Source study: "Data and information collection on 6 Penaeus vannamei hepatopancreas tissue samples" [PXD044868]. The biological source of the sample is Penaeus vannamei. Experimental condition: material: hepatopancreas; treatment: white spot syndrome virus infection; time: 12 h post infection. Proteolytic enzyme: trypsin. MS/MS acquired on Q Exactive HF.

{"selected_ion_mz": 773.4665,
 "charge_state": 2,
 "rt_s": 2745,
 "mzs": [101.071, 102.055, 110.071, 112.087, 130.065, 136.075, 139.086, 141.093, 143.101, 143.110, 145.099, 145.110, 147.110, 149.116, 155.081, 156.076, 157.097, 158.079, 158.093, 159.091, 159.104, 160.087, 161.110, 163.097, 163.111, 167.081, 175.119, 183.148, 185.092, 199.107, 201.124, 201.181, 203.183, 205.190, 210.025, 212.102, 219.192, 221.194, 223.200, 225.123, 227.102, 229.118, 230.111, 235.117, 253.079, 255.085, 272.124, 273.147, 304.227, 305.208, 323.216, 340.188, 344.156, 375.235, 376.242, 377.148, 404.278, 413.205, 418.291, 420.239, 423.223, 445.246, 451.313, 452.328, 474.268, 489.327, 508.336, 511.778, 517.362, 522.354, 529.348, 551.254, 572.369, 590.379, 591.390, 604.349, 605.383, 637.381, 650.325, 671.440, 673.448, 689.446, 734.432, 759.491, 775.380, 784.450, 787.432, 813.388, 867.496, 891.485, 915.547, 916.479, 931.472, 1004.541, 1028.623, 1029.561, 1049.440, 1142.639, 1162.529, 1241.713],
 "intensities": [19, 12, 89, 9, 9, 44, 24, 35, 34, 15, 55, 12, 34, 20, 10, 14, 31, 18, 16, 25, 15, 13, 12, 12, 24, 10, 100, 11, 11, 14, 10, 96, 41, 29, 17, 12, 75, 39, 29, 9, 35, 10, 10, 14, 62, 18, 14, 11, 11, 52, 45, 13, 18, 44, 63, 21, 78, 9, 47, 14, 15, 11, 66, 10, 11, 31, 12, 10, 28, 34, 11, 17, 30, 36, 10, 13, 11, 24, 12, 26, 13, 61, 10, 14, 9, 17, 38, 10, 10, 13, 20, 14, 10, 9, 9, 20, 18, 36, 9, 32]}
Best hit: [iTRAQ8plex]-VLIEPSIN[Deamidated]SIR
Probability: 0.98
Mass error: +6.7 ppm; Share of listed intensity explained: 17%; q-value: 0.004; Protein: Actin-related protein 2/3 complex subunit 4 (C7M84_000765, A0A423TVN9); Position in protein: 61-71; Protein's organism: Penaeus vannamei; Observed mass: 1544.918 Da
Fragment matches:
102.06  imm. E
112.09  imm. R-17
158.09  y1-17
175.12  y1
375.24  y3
404.28  b1
517.36  b2
759.49  b4
787.43  y7
916.48  y8
1029.56  y9
1142.64  y10